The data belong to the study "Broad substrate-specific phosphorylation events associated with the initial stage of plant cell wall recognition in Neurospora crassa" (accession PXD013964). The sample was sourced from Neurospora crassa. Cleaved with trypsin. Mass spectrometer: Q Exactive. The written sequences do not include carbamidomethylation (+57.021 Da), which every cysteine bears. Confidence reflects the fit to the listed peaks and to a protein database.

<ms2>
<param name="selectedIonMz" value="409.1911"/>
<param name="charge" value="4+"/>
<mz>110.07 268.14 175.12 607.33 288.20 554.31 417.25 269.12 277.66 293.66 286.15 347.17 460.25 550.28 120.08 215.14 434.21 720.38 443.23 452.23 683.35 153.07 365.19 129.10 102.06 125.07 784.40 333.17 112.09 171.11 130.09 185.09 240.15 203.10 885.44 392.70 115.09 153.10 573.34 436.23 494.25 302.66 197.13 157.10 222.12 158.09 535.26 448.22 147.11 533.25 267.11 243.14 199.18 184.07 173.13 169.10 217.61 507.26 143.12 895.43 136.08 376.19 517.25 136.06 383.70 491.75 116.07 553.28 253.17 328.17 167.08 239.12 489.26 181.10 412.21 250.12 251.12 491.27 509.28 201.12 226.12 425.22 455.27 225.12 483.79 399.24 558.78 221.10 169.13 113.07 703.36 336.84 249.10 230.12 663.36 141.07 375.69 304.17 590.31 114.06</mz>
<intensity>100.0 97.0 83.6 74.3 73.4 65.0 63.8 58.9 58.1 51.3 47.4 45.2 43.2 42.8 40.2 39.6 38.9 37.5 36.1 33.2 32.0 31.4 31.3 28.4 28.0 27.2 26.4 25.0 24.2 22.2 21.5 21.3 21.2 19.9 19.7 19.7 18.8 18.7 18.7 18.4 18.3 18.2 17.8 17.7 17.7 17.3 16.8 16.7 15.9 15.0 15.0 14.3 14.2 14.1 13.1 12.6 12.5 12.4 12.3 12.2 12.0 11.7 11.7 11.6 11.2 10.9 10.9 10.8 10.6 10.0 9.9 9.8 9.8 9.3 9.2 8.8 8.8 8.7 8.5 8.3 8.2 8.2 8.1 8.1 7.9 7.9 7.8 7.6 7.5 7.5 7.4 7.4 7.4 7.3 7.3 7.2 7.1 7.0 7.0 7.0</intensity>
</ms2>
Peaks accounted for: 175.12 (y1), 288.20 (y2), 417.25 (y3), 554.31 (y4), 277.66 (y4^2), 683.35 (y5), 784.40 (y6), 392.70 (y6^2), 885.44 (y7), 443.23 (y7^2), 491.75 (y8^2), 328.17 (y8^3), 286.15 (b2), 158.09 (y1-17), 399.24 (y3-18), 333.17 (y5-18^2), 383.70 (y6-18^2), 434.21 (y7-18^2), 703.36 (y12-98^2), 268.14 (b2-18), 269.12 (b2-17), 365.19 (b3-18), 452.23 (b4-98), 553.28 (b5-98), 376.19 (b7-98^2), 102.06 (a1), 185.09 (TT-18 internal), 203.10 (TT internal), 215.14 (EL-28 internal), 225.12 (EL-18 internal), 239.12 (EH-28 internal), 243.14 (EL internal), 249.10 (EH-18 internal), 267.11 (EH internal), 110.07 (imm H), 112.09 (imm R-17)
Proposed sequence: ERPS[Phospho]TPTTEHELR isolated at M+1 - probable
Modifications: phosphorylation on S4 | Monoisotopic mass: 1631.7305 Da | Residues the ladder does not order: E1-R2, P3-T5